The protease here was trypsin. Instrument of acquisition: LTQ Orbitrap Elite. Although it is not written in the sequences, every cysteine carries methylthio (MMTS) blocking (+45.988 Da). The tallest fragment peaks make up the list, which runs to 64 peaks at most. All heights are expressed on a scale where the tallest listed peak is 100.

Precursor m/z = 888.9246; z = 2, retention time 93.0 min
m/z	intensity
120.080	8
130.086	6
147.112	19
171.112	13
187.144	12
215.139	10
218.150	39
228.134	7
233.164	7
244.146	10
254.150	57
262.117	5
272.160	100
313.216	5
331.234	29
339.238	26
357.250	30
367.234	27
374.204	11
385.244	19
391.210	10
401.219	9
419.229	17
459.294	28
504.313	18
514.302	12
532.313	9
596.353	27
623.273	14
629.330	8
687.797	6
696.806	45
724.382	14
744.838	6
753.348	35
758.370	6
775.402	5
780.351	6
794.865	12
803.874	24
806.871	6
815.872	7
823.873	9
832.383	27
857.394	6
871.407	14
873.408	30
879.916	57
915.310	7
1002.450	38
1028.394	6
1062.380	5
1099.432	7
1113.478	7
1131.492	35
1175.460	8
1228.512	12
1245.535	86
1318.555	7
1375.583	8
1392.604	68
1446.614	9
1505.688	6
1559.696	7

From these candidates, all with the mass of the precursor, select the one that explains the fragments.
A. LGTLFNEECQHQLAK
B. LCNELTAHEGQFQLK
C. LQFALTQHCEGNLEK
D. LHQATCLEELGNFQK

A. Count of matched b and y ions: 26 for A, 3 for B, 3 for C and 3 for D.

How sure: very high
Fragment matches:
  272.16 b(3)
  1245.54 y(10)
  1392.60 y(11)
  879.92 prec-H2O 2+
  254.15 b(3)-H2O
  696.81 y(11) 2+
  218.15 y(2)
  1002.45 y(8)
  753.35 y(12) 2+
  1131.49 y(9)
  357.25 a(4)
  873.41 y(7)
  331.23 y(3)
  459.29 y(4)
  596.35 y(5)
  367.23 b(4)-H2O
  832.38 y(14) 2+
  803.87 y(13) 2+
  147.11 y(1)
  385.24 b(4)
  419.23 int(GTLF)
  623.27 y(10) 2+
  171.11 b(2)
  514.30 b(5)-H2O
  794.87 y(13)-H2O 2+
  187.14 int(TL-CO)
  1228.51 y(10)-NH3
  215.14 int(TL)
  823.87 y(14)-NH3 2+
  1446.61 b(12)
  532.31 b(5)
  1375.58 y(11)-NH3
  629.33 b(6)-NH3
  120.08 imm F
  1559.70 b(13)
  1318.56 b(11)
  815.87 b(14) 2+
  1113.48 y(9)-H2O
  1505.69 y(12)
  687.80 y(11)-H2O 2+
  130.09 y(1)-NH3
  744.84 y(12)-NH3 2+
  806.87 b(14)-H2O 2+
  780.35 b(13) 2+
  758.37 b(7)-NH3
  262.12 int(FN)
  775.40 b(7)